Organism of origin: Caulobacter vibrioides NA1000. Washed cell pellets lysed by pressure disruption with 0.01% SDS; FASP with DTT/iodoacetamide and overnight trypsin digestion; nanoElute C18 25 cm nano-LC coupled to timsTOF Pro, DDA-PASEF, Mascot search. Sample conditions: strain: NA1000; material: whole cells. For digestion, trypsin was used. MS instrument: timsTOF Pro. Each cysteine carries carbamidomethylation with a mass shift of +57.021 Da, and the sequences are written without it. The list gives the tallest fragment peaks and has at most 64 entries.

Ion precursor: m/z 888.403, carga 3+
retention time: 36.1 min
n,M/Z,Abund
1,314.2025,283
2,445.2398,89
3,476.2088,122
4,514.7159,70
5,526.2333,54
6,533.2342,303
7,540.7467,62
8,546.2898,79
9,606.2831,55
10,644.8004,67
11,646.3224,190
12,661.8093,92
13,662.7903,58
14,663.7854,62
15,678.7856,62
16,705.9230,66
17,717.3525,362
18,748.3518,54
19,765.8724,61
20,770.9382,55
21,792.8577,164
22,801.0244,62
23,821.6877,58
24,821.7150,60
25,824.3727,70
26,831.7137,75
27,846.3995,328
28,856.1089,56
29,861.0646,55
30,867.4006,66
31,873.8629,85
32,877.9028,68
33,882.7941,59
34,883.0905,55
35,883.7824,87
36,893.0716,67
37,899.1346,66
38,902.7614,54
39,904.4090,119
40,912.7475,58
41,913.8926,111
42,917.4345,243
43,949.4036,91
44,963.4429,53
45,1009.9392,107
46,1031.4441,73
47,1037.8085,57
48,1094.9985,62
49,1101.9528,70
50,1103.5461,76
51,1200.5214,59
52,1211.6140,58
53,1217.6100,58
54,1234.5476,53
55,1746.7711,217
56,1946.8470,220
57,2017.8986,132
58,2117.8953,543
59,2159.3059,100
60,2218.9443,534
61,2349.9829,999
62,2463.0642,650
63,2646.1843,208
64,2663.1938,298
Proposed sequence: SILMTGYAHYM[Oxidation]GNQYAEAIGDADR - firm
Elemental formula: C114H171N31O39S2
Cleavages seen: 14 of 23
Measured neutral mass: 2662.187 Da
Stretches of unproven order: S1-I2, G6-Y7, H9-G12, N13-Q14, D21-R24
Ion assignments: 476.2088 (y4), 533.2342 (y5 +G), 646.3224 (y6 +I), 717.3525 (y7 +A), 846.3995 (y8 +E), 917.4345 (y9 +A), 540.7467 (y10 2+ +Y), 661.8093 (y12 2+ +NQ), 913.8926 (y16 2+), 949.4036 (y17 2+ +A), 2117.8953 (y19 +GY), 2218.9443 (y20 +T), 2349.9829 (y21 +M), 2463.0642 (y22 +L), 314.2025 (b3 +SIL), 445.2398 (b4 +M), 546.2898 (b5 +T), 1746.7711 (b15), 1946.8470 (b17 +AE), 2017.8986 (b18 +A), 2663.1938 (precursor)